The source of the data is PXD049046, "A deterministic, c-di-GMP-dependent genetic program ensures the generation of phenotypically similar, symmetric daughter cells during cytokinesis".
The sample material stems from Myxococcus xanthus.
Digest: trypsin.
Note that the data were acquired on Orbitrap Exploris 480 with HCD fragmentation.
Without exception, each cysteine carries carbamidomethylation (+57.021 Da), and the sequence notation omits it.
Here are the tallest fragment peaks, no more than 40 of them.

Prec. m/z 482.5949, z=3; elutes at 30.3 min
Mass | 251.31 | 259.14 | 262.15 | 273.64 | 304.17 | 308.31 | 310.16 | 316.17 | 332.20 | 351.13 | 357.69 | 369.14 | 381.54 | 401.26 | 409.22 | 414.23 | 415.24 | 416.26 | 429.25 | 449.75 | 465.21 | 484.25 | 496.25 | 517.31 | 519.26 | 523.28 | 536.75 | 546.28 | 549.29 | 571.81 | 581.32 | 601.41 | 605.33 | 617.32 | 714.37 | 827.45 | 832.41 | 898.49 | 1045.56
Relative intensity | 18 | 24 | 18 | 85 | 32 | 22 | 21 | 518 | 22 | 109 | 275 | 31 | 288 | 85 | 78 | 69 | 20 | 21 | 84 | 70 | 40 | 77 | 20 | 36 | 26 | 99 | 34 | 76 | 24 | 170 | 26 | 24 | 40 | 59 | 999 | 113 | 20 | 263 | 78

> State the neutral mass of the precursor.
Taking the proton mass 1.00728 off the m/z and then multiplying by 3 gives 1444.763 Da.

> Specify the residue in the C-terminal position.
R, arginine.

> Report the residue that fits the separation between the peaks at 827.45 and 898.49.
That is a gap of 71.04, so it matches alanine (A) (residue mass 71.04).

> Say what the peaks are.
409.22 = y(3) +SFR; 546.28 = y(4) +H; 273.64 = y(4)^2+; 617.32 = y(5) +A; 714.37 = y(6) +P; 357.69 = y(6)^2+; 827.45 = y(7) +L; 414.23 = y(7)^2+; 898.49 = y(8) +A; 449.75 = y(8)^2+; 1045.56 = y(9) +F; 523.28 = y(9)^2+; 571.81 = y(10)^2+ +P; 381.54 = y(10)^3+; 304.17 = b(3) +FGV; 316.17 = int. PFA; 332.20 = int. FAL; 429.25 = int. PFAL

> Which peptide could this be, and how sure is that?
FGVPFALPAHSFR
Certainty: 99%